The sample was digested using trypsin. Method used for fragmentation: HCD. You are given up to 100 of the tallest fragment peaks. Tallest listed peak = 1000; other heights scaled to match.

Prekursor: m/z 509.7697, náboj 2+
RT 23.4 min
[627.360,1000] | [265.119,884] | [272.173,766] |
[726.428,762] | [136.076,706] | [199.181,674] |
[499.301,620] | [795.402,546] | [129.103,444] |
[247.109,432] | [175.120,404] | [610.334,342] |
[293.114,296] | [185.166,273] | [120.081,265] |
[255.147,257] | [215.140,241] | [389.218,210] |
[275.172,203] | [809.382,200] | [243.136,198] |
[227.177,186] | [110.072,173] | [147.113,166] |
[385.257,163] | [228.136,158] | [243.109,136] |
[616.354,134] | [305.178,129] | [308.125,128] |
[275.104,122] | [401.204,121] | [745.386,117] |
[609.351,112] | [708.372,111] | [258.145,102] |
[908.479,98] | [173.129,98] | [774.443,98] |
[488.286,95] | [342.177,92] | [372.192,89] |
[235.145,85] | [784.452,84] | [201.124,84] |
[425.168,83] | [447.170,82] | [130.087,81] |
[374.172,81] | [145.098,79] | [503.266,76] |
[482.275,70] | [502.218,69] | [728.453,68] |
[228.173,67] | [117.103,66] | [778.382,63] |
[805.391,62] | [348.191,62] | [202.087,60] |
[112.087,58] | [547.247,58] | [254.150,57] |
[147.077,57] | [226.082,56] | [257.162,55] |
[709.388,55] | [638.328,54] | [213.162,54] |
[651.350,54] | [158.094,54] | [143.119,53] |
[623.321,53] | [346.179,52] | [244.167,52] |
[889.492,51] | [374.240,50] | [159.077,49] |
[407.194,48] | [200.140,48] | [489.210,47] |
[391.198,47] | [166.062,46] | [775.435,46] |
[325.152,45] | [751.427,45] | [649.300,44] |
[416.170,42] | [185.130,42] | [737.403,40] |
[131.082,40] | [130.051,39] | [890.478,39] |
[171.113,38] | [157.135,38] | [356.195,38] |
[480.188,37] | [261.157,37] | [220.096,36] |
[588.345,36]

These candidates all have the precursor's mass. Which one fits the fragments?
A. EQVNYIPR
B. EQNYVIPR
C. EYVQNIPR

EYVQNIPR, choice C. Series b and y, matched ions: 4 for A, 4 for B and 8 for C.

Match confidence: 0.99
Interpreted peaks: 627.36 (y5) | 265.12 (a2) | 272.17 (y2) | 726.43 (y6) | 136.08 (immonium Y) | 499.30 (y4) | 175.12 (y1) | 610.33 (y5-NH3) | 293.11 (b2) | 255.15 (y2-NH3) | 385.26 (y3) | 228.14 (internal-VQ) | 243.11 (internal-QN) | 275.10 (b2-H2O) | 342.18 (internal-VQN) | 374.17 (b3-H2O) | 482.28 (y4-NH3) | 112.09 (immonium R-NH3) | 158.09 (y1-NH3) | 889.49 (y7) | 200.14 (internal-VQ-CO) | 391.20 (internal-YVQ) | 356.20 (internal-QNI)